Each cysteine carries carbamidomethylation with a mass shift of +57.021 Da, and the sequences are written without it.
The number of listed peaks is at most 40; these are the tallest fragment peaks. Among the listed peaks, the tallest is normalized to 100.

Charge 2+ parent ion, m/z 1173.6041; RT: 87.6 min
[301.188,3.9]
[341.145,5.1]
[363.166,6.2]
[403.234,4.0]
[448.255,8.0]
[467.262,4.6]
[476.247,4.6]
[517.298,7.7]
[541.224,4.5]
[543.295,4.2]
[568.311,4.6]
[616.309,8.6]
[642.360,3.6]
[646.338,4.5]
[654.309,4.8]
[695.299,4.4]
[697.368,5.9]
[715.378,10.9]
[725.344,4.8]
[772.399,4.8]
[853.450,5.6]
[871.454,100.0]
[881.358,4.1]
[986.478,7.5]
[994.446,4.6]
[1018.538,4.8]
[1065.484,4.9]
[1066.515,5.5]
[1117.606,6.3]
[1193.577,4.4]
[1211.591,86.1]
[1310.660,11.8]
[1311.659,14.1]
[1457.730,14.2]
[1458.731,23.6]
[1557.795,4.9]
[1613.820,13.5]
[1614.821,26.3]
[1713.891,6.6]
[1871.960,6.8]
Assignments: 517.30: y5, 646.34: y6 +E, 871.45: y9 +PGA, 986.48: y10 +D, 1211.59: y12 +PQ, 1310.66: y13 +V, 1457.73: y14 +F, 1613.82: y16 +GV, 363.17: b4, 476.25: b5 +I, 853.45: y9-H2O, 1193.58: y12-H2O, 616.31: b7-H2O, 715.38: b8-H2O, 772.40: b9-H2O, 1018.54: b11-H2O, 1117.61: b12-H2O, 1458.73: b15-NH3, 448.26: a5, 341.15: int. PQD, 403.23: int. VGVF, 541.22: int. PGAEGE, 1311.66: y13 iso1
Best hit: FTGGIGTVGVFVPQDPGAEGELAK
Estimated probability: 90%
Calculated monoisotopic mass: 2345.1903 Da; Explained intensity: 78%; Backbone bonds with an ion: 10 of 23; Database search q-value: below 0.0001; Precursor neutral mass: 2345.194 Da; Order not shown by the fragments: F1-G4, G6-V8, G9-V10, P13-Q14, P16-A18, G20-K24

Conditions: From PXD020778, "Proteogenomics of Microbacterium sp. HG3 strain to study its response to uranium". Organism of origin: Microbacterium sp. Recorded for this sample: strain: HG3. The digesting enzyme was trypsin. Spectra were acquired on Q Exactive HF.